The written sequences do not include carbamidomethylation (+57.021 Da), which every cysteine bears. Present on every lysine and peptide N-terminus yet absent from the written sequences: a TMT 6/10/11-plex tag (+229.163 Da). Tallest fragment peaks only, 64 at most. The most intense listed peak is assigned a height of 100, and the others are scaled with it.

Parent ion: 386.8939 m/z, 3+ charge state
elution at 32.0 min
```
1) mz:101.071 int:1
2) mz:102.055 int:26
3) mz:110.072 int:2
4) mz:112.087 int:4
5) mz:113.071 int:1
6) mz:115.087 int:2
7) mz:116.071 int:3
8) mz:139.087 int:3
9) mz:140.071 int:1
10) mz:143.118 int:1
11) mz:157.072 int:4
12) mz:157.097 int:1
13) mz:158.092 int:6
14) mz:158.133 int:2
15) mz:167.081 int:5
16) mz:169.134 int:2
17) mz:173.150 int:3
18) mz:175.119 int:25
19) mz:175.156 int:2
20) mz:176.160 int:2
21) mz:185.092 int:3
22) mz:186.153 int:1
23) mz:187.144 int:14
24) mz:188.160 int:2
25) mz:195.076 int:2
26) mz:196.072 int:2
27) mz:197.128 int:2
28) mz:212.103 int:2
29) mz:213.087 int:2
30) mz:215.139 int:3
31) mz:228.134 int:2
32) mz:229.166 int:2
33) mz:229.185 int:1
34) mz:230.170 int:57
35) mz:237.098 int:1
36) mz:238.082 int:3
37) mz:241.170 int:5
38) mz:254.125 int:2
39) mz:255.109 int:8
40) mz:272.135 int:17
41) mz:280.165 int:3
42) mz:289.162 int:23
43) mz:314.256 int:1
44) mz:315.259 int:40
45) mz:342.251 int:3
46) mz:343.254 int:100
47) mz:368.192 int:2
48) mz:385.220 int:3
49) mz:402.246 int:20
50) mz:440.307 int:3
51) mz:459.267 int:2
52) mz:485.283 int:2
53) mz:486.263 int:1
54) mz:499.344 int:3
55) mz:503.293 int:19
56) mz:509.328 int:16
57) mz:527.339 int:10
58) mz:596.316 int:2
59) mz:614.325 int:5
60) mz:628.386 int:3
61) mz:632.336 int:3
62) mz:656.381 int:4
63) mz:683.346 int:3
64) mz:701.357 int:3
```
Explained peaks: 175.119: y1 +R | 289.162: y2 +N | 402.246: y3 +L | 503.293: y4 +T | 632.336: y5 +E | 343.254: b1 +I | 440.307: b2 +P | 527.339: b3 +S | 656.381: b4 +E | 158.092: y1-NH3 | 272.135: y2-NH3 | 385.220: y3-NH3 | 485.283: y4-H2O | 486.263: y4-NH3 | 614.325: y5-H2O | 701.357: y6-H2O | 509.328: b3-H2O | 315.259: a1 | 499.344: a3 | 628.386: a4 | 157.097: internal-PS-CO | 167.081: internal-PS-H2O | 185.092: internal-PS | 187.144: internal-TL-CO | 197.128: internal-TL-H2O | 215.139: internal-TL | 228.134: internal-LN | 102.055: Imm-E | 112.087: Imm-R-NH3 | 230.170: intact tag
Top candidate: IPSETLNR [0.99]
Mods: only the fixed ones; Chemical formula: C47[13C]4H88N13[15N]O16; Share of listed intensity explained: 84%; Bonds covered: 7 of 7; Protein match: Transforming growth factor-beta-induced protein ig-h3 (TGFBI, Q15582); Organism: Homo sapiens; Neutral mass: 1157.660 Da; Residues the ladder does not order: none

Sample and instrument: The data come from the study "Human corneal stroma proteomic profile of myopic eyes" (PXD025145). The sample was obtained from Homo sapiens. Sample conditions: run type: fraction series; material: corneal stroma tissue (surgical lenticule); clinical group: myopia; tmt channels: low myopia (3 pools) and high myopia (3 pools); fraction: fraction 5. Proteins were proteolysed with trypsin. Run on Q Exactive, fragmented with HCD.